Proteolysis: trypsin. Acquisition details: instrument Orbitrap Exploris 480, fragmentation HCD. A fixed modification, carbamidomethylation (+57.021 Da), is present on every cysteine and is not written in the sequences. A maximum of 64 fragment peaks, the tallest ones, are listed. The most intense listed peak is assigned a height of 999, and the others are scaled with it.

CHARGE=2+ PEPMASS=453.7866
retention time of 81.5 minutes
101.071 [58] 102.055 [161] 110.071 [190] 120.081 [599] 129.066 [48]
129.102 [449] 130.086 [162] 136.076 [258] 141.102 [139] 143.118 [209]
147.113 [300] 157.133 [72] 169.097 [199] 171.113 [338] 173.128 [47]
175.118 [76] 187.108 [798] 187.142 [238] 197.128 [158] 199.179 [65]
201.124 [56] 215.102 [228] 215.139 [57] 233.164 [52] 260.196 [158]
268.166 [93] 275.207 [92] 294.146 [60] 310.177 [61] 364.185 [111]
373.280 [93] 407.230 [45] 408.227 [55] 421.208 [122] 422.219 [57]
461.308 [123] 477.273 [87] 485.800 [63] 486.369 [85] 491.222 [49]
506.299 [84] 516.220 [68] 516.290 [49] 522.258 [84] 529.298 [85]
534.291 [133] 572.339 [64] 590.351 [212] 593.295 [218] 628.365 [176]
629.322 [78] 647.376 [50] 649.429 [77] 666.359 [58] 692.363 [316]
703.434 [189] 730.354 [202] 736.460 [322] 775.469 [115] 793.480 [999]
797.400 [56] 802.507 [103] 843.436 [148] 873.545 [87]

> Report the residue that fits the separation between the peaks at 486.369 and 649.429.
They sit 163.060 apart, and that matches tyrosine (Y) (residue mass 163.063).

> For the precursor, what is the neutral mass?
From (m/z − 1.00728) × 2 we get 905.559 Da.

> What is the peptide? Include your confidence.
LGSYLLIK 99%

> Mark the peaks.
793.480 = y7 | 129.102 = y1-H2O | 171.113 = b2 | 736.460 = y6 | 147.113 = y1 | 136.076 = imm Y | 143.118 = a2 | 130.086 = y1-NH3 | 260.196 = y2 | 534.291 = b5 | 421.208 = b4 | 775.469 = y7-H2O | 364.185 = internal SYL | 373.280 = y3 | 477.273 = internal SYLL | 486.369 = y4 | 506.299 = a5 | 649.429 = y5 | 647.376 = b6
Probably mixed in: TIRPM[Oxidation]DLPAVIESVKK (4+), giving 215.139 = b2 | 275.207 = y2 | 461.308 = y4 | 590.351 = y5 | 703.434 = y6 | 730.354 = b6 | 802.507 = y7 | 843.436 = b7 | 873.545 = y8